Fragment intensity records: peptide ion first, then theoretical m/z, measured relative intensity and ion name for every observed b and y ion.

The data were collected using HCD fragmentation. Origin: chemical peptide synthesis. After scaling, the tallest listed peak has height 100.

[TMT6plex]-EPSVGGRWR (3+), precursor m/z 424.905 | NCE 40
175.119; 47 [y1+]
287.664; 2 [y4++]
316.175; 5 [y5++]
359.213; 100 [b1+]
361.198; 16 [y2+]
365.709; 6 [y6++]
409.225; 8 [y7++]
456.266; 18 [b2+]
456.759; 4 [b7++]
457.751; 67 [y8++]
543.298; 56 [b3+]
549.798; 2 [b8++]
574.321; 6 [y4+]
631.342; 11 [y5+]
642.366; 2 [b4+]
699.387; 2 [b5+]
730.411; 5 [y6+]
756.409; 3 [b6+]
817.443; 9 [y7+]
914.495; 7 [y8+]

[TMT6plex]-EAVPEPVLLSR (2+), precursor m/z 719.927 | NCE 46
175.119; 41 [y1+]
262.151; 11 [y2+]
359.213; 94 [b1+]
375.235; 6 [y3+]
430.250; 100 [b2+]
488.319; 8 [y4+]
529.318; 83 [b3+]
587.388; 2 [y5+]
626.371; 4 [b4+]
684.440; 43 [y6+]
755.414; 58 [b5+]
813.483; 1 [y7+]
852.466; 2 [b6+]
910.536; 19 [y8+]
951.535; 4 [b7+]
1009.604; 3 [y9+]
1080.641; 7 [y10+]

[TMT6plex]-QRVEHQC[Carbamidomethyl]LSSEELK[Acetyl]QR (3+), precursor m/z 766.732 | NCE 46
175.119; 100 [y1+]
257.669; 33 [b2++]
358.229; 42 [b1+]
371.724; 61 [b4++]
440.254; 58 [b5++]
473.283; 26 [y3+]
504.283; 32 [b6++]
514.330; 23 [b2+]
584.298; 21 [b7++]
586.367; 34 [y4+]
715.410; 19 [y5+]
742.441; 24 [b4+]
931.484; 19 [y7+]
1018.516; 19 [y8+]

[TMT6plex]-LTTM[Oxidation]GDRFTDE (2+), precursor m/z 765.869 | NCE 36
148.060; 9 [y1+]
263.087; 16 [y2+]
343.254; 84 [b1+]
364.135; 7 [y3+]
444.302; 36 [b2+]
510.771; 13 [b7++]
511.203; 6 [y4+]
545.350; 23 [b3+]
667.305; 100 [y5+]
692.342; 37 [b10++]
749.406; 6 [b5+]
782.332; 10 [y6+]
839.353; 13 [y7+]
864.433; 13 [b6+]
1188.484; 6 [y10+]

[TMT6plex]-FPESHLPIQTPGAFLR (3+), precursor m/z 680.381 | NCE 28
175.119; 3 [y1+]
330.695; 2 [y6++]
377.239; 4 [b1+]
414.216; 100 [b5++]
445.248; 1 [y8++]
470.758; 55 [b6++]
519.284; 5 [b7++]
550.317; 40 [y10++]
563.330; 2 [y5+]
575.827; 11 [b8++]
603.334; 9 [b3+]
606.859; 8 [y11++]
639.856; 6 [b9++]
660.383; 28 [y6+]
675.388; 3 [y12++]
690.366; 22 [b4+]
718.904; 2 [y13++]
761.430; 14 [y7+]
767.417; 2 [b12++]
827.425; 24 [b5+]
889.489; 18 [y8+]
940.509; 32 [b6+]
1002.573; 4 [y9+]
1099.626; 57 [y10+]
1212.710; 2 [y11+]

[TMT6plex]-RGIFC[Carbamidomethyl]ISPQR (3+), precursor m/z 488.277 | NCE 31
175.119; 55 [y1+]
193.639; 5 [b1++]
200.619; 7 [y3++]
222.150; 7 [b2++]
244.135; 8 [y4++]
278.692; 3 [b3++]
303.178; 3 [y2+]
352.226; 10 [b4++]
380.692; 2 [y6++]
400.230; 39 [y3+]
432.242; 44 [b5++]
443.293; 4 [b2+]
454.226; 2 [y7++]
487.262; 70 [y4+]
488.784; 100 [b6++]
532.300; 78 [b7++]
556.377; 3 [b3+]
580.826; 5 [b8++]
600.346; 38 [y5+]
644.855; 42 [b9++]
703.445; 3 [b4+]
760.377; 26 [y6+]
863.476; 4 [b5+]
907.445; 8 [y7+]
976.560; 3 [b6+]
1020.530; 3 [y8+]
1063.592; 6 [b7+]
1077.551; 4 [y9+]